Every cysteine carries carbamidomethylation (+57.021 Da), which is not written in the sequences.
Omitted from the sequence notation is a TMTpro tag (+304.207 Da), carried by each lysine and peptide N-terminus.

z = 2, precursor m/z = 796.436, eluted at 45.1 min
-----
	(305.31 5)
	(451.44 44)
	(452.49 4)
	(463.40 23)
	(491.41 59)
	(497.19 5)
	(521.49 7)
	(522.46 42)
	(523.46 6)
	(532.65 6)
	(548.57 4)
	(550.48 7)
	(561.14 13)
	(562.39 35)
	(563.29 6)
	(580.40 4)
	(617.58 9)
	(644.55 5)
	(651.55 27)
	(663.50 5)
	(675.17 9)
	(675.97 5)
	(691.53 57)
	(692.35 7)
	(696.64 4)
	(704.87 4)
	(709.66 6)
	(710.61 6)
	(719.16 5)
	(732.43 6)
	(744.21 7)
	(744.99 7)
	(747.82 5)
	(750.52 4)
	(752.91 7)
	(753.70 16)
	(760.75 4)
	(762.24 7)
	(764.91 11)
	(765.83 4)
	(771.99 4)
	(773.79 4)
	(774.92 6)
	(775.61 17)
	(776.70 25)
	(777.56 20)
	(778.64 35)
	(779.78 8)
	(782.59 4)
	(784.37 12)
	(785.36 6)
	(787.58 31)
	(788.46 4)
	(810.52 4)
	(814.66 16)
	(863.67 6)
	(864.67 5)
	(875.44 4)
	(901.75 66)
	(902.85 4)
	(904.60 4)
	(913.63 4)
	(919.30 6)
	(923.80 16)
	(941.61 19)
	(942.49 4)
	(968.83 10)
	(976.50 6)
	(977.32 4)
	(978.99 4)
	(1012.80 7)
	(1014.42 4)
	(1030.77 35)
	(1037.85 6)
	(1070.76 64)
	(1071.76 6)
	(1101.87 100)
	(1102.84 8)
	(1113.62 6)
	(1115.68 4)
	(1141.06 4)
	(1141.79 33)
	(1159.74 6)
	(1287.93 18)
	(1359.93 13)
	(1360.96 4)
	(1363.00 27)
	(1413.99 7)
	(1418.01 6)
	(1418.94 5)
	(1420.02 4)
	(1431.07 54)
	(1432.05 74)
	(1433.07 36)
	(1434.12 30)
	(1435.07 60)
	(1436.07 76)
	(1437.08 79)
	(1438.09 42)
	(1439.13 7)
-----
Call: WAESYEAK
Probability: 0.99
PTMs: only the fixed ones | Elemental formula: C61[13C]14H112N12[15N]4O21 | Calculated monoisotopic mass: 1590.8539 Da | Cleavages seen: 7 of 7 | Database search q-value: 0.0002 | Species: Homo sapiens | Observed mass: 1590.857 Da | Stretches of unproven order: none
Ions assigned: 451.44: y1; 522.46: y2; 651.55: y3; 814.66: y4; 901.75: y5; 1030.77: y6; 1101.87: y7; 491.41: b1; 562.39: b2; 691.53: b3; 778.64: b4; 941.61: b5; 1070.76: b6; 1141.79: b7; 1012.80: y6-H2O; 923.80: b5-H2O; 463.40: a1; 663.50: a3; 787.58: parent-H2O++; 452.49: y1 isotope; 523.46: y2 isotope; 563.29: b2 isotope; 692.35: b3 isotope; 779.78: b4 isotope; 902.85: y5 isotope; 942.49: b5 isotope; 1071.76: b6 isotope; 1102.84: y7 isotope

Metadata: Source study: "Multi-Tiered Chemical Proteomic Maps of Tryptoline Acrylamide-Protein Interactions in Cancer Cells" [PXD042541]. This one is from Homo sapiens. The sample: strain: Ramos; material: cells. The digestion used trypsin. Fragmentation mode: CID. Fragment masses are of low resolution, good to about 0.5 m/z.